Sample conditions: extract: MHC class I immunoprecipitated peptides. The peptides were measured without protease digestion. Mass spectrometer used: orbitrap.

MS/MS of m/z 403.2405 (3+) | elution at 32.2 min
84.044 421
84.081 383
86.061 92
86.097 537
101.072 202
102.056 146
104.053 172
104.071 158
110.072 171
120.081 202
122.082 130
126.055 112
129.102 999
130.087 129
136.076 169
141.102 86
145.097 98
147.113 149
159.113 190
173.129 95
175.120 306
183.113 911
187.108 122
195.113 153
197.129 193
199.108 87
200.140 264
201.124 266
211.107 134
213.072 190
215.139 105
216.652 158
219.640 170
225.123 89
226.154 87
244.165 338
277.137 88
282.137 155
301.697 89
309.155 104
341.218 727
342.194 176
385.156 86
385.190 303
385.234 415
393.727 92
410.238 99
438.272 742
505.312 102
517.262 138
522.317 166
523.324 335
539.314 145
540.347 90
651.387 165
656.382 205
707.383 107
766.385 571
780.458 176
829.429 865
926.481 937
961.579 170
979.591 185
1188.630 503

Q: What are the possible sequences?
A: EVAKIQTPPPK
Probability correct: 99%

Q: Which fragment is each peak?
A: {"84.044": "imm. E-H2O", "84.081": "imm. K-NH3", "86.097": "imm. L/I", "101.072": "imm. Q", "102.056": "a1", "129.102": "y1-H2O", "130.087": "y1-NH3", "147.113": "y1", "201.124": "a2", "211.107": "b2-H2O", "219.640": "y4++", "226.154": "y2-H2O", "244.165": "y2", "341.218": "y3", "410.238": "b4-H2O", "438.272": "y4", "523.324": "b5-H2O", "539.314": "y5", "651.387": "b6-H2O", "780.458": "y7", "961.579": "y9-H2O", "979.591": "y9"}

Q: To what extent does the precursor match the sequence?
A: Expected m/z 403.2397; deviation +2.0 ppm.

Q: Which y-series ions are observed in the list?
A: y1, y2, y3, y4, y5, y7 and y9.

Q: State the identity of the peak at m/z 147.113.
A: m/z 147.113 represents y1, namely the last residue (K), charge 1+.

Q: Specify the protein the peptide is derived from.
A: Protein PRRC2A (PRRC2A, P48634), residues 872 to 882.